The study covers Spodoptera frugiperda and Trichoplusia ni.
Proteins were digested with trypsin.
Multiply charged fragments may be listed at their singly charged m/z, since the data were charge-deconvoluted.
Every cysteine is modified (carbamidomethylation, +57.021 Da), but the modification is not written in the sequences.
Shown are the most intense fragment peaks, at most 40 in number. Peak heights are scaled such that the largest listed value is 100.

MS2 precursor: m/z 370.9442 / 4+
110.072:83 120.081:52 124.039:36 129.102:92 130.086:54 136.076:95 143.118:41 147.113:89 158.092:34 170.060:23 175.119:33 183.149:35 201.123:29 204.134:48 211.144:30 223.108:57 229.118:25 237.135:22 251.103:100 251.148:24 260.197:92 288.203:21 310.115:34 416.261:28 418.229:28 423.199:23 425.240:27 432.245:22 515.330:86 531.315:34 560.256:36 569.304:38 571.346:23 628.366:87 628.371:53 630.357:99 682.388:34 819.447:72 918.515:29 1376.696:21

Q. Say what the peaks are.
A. 147.113 (y1); 260.197 (y2); 432.245 (y4); 569.304 (y5); 682.388 (y6); 819.447 (y7); 918.515 (y8); 129.102 (y1-18); 130.086 (y1-17); 158.092 (a2); 310.115 (int. HGD); 423.199 (int. IHGD); 110.072 (imm H); 136.076 (imm Y)

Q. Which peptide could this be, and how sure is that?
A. NAVDYVHIHGDLK, probability 99%

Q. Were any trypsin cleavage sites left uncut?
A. Missed cleavages: none.

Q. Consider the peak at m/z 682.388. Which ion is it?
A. m/z 682.388 represents y6, namely the last 6 residues (IHGDLK), charge 1+.

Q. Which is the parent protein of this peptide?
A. Cytosolic purine 5'-nucleotidase isoform X1 (LOC118276080, A0A9R0DEE4, Spodoptera frugiperda), residues 256 to 268; the same sequence is also encoded elsewhere (other genes: 2).